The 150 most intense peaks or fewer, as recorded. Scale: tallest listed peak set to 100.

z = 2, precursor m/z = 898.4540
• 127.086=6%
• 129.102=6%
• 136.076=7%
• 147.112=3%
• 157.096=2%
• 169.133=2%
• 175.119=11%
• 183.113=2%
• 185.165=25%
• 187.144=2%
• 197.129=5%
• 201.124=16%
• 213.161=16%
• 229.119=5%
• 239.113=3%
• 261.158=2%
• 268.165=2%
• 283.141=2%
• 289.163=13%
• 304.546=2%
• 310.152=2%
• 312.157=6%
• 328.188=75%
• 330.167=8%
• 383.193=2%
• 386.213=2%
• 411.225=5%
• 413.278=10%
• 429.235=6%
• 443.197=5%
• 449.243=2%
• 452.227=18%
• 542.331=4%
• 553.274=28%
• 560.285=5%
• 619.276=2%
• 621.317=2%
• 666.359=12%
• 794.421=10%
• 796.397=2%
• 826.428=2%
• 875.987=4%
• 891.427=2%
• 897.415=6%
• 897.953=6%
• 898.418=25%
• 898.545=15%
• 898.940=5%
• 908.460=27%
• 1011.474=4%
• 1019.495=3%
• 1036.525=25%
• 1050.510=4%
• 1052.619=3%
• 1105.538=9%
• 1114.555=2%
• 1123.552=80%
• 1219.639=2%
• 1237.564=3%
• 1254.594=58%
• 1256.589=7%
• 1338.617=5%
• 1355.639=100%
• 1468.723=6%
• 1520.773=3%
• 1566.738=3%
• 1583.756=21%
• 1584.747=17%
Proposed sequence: LVDITMSQNQLTYNR 50%; or LVDITMSQNQITYNR 50%
Mass alone cannot separate the I and L versions.
Precursor neutral mass: 1794.893 Da
Fragment ions (top candidate): 1355.639 [y11], 1123.552 [y9], 328.188 [b3], 1254.594 [y10], 553.274 [y4], 908.460 [y7], 1036.525 [y8], 185.165 [a2], 1583.756 [y13], 452.227 [y3], 1584.747 [y13 iso1], 213.161 [b2], 201.124 [int DI-CO], 289.163 [y2], 666.359 [y5], 175.119 [y1], 794.421 [y6], 1105.538 [y9-H2O], 330.167 [int DIT], 136.076 [Y immonium], 1468.723 [y12], 429.235 [int VDIT], 312.157 [int DIT-H2O], 1338.617 [y11-NH3], 229.119 [int DI], 1566.738 [y13-NH3], 1019.495 [y8-NH3], 1237.564 [y10-NH3], 891.427 [y7-NH3]

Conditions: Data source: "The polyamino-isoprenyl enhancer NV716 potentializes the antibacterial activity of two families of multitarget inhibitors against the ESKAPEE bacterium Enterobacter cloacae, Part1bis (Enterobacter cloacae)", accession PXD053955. Sample organism: Enterobacter cloacae. Sample conditions: strain: ATCC 23355; material: cell lysate; extract: streptavidin enrichment of click-labelled proteins. The digesting enzyme was trypsin. The instrument in this experiment was Q Exactive Plus. The peak lists were processed by MaxQuant, which moves fragments of known charge to their 1+ m/z.